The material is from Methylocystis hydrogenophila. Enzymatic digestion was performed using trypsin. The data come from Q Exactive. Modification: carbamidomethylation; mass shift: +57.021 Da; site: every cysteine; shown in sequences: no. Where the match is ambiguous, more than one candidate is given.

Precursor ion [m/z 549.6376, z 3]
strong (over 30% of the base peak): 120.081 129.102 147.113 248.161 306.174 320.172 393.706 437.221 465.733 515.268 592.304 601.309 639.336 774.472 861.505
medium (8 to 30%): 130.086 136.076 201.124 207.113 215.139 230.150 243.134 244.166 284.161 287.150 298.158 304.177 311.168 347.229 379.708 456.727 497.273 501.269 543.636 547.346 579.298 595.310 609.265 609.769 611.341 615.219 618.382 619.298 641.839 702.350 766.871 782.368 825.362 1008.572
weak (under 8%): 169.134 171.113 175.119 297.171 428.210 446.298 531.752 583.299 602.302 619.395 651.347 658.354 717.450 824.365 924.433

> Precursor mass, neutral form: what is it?
1645.891 Da; that is (m/z − 1.00728) times 3.

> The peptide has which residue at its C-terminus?
It is lysine (K).

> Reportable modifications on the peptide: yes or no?
No modifications to list.

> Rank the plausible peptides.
{"FRPTHFSGVATVVTK": "high, 99%"}

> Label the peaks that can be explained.
120.081 imm(F), 129.102 y1-H2O, 130.086 y1-NH3, 147.113 y1, 171.113 int(VA), 201.124 int(TV), 215.139 y4-NH3^2, 230.150 y2-H2O, 248.161 y2, 287.150 b2-NH3, 304.177 b2, 311.168 b5-H2O^2, 320.172 b5^2, 347.229 y3, 393.706 b6^2, 437.221 b7^2, 446.298 y4, 456.727 b8-H2O^2, 465.733 b8^2, 515.268 b9^2, 543.636 precursor-H2O^3, 547.346 y5, 592.304 b11-H2O^2, 601.309 b11^2, 611.341 a5, 618.382 y6, 639.336 b5, 641.839 b12-H2O^2, 717.450 y7, 774.472 y8, 861.505 y9, 1008.572 y10

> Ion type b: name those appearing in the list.
b2, b5, b6, b7, b8, b9 and b11.

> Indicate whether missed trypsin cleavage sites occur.
No missed cleavages.

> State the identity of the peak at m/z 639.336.
The annotation at m/z 639.336 is b5, which stands for the first 5 residues (FRPTH), charge 1+.

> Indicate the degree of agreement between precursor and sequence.
theoretical_mz=549.6386; error=-1.9 ppm.